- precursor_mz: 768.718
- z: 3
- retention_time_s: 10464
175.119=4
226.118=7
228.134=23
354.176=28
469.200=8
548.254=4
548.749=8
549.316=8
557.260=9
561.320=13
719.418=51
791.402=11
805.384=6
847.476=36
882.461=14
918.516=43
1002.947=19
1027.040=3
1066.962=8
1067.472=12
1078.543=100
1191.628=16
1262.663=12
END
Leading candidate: QEGKQDEVQAIC(+57.02)AQGINLFR, probability 0.90
Explained intensity: 71%
Protein: Methionine--tRNA ligase (metG, Q88NV7)
Residues: 465-484
Species: Pseudomonas putida
Fragment assignments: y9+ at 1078.543; y6+ at 719.418; y8+ at 918.516; y7+ at 847.476; internal-VQ at 228.134; y10+ at 1191.628; y11+ at 1262.663; b10++ at 557.260; y4+ at 549.316; b10-NH3++ at 548.749; b10-H2O++ at 548.254; y1+ at 175.119

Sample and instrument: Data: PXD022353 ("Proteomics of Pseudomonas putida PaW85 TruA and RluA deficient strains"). The specimen is from Pseudomonas putida KT2440. Conditions of this sample: strain: PaW85 (KT2440 isogenic); material: whole cells; genotype: rluA deletion; medium: M9 glucose + casamino acids; time: mid-log phase. Proteins were cut into peptides with trypsin. The spectra were recorded on LTQ Orbitrap XL.